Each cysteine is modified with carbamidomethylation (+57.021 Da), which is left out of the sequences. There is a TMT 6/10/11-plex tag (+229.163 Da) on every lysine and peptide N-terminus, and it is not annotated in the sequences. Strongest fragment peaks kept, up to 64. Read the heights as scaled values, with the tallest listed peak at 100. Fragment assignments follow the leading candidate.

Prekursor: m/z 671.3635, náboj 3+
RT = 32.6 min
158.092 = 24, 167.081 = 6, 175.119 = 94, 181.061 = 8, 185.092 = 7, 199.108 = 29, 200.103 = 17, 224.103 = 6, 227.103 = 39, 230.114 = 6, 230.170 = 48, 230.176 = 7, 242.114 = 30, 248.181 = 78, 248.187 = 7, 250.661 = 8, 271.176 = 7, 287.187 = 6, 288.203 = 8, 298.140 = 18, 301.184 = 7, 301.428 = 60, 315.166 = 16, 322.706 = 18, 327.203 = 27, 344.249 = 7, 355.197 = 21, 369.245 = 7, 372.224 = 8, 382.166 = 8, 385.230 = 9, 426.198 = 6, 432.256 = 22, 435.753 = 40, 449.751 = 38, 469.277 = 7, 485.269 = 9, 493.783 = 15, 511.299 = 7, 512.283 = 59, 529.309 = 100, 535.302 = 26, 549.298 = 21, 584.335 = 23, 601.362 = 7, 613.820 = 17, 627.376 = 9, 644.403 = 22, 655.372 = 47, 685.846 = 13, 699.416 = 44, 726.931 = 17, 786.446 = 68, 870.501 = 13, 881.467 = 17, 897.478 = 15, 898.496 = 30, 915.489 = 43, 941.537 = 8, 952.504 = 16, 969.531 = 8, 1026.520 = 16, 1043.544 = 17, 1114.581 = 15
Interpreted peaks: 175.119 y(1) +R | 288.203 y(2) +L | 432.256 y(4) +SG | 529.309 y(5) +P | 699.416 y(7) +GL | 786.446 y(8) +S | 915.489 y(9) +E | 1043.544 y(10) +Q | 1114.581 y(11) +A | 250.661 b(2)²⁺ +RN | 601.362 b(3) +T | 301.184 b(3)²⁺ | 385.230 b(5)²⁺ +AP | 898.496 b(6) +E | 449.751 b(6)²⁺ | 969.531 b(7) +A | 485.269 b(7)²⁺ | 549.298 b(8)²⁺ +Q | 613.820 b(9)²⁺ +E | 685.846 b(11)²⁺ +SG | 158.092 y(1)-NH3 | 271.176 y(2)-NH3 | 511.299 y(5)-H2O | 512.283 y(5)-NH3 | 897.478 y(9)-H2O | 1026.520 y(10)-NH3 | 584.335 b(3)-NH3 | 655.372 b(4)-NH3 | 881.467 b(6)-NH3 | 952.504 b(7)-NH3 | 870.501 a(6) | 941.537 a(7) | 167.081 int. PS-H2O | 185.092 int. PS | 199.108 int. PE-CO | 200.103 int. AQ | 224.103 int. PSG-H2O | 227.103 int. PE | 242.114 int. PSG | 298.140 int. APE | 355.197 int. SGLP | 426.198 int. PEAQ | 230.170 intact tag
Call: RNTAPEAQESGLPSGLR
Reliability: very high
PTMs: only the fixed ones
Theoretical neutral mass: 2011.0650 Da
Matched intensity: 73%
Cleavages seen: 13 of 16
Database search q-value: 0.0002
Protein match: Ankyrin repeat domain 34A (Ankrd34a, B2RW11)
Observed mass: 2011.069 Da
Stretches of unproven order: R1-N2, A4-P5, S14-G15

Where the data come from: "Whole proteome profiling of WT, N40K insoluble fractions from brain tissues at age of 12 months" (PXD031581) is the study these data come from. Species: Mus musculus. The sample: run type: fraction series; material: hippocampus; time: 12 months of age; extract: RIPA-insoluble fraction (8 M urea, 2% SDS); tmt mix: wild type and N40K transgenic; fraction: 28. Proteolysis was carried out with trypsin. Spectra from Q Exactive HF, fragmentation method HCD.